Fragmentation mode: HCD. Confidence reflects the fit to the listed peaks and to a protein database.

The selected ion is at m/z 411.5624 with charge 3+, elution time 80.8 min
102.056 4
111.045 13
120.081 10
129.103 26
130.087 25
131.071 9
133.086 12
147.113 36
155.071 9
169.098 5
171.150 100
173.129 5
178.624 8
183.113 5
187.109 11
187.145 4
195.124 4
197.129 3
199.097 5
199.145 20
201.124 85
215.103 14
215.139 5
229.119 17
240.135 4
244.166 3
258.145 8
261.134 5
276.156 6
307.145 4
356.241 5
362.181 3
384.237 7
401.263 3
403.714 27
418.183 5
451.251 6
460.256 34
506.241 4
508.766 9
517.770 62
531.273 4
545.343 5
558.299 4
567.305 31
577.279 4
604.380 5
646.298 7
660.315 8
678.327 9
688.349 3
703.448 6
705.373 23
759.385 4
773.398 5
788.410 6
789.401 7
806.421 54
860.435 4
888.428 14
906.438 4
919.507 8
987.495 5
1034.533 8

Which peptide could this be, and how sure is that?
VVDLTC(+57.02)RLEK
Assignment confidence: secure

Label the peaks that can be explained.
immonium E at 102.06 | y1-H2O at 129.10 | y1-NH3 at 130.09 | y1 at 147.11 | a2 at 171.15 | int VD-CO at 187.11 | int LT-CO at 187.15 | y3²⁺ at 195.12 | int LT-H2O at 197.13 | b2 at 199.15 | int DL-CO at 201.12 | int VD at 215.10 | int LT at 215.14 | int DL at 229.12 | y2-H2O at 258.15 | y2 at 276.16 | y6²⁺ at 403.71 | y7-H2O²⁺ at 451.25 | y7²⁺ at 460.26 | y8-H2O²⁺ at 508.77 | y8²⁺ at 517.77 | int LTC(+57.02)R at 531.27 | y4 at 545.34 | y9-H2O²⁺ at 558.30 | y9²⁺ at 567.31 | y5-NH3 at 688.35 | y5 at 705.37 | y6-H2O at 788.41 | y6-NH3 at 789.40 | y6 at 806.42 | y7 at 919.51 | y8 at 1034.53

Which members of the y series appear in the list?
y1, y2, y3, y4, y5, y6, y7, y8 and y9.

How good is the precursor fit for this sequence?
The deviation from the calculated m/z of 411.5604 is +4.8 ppm.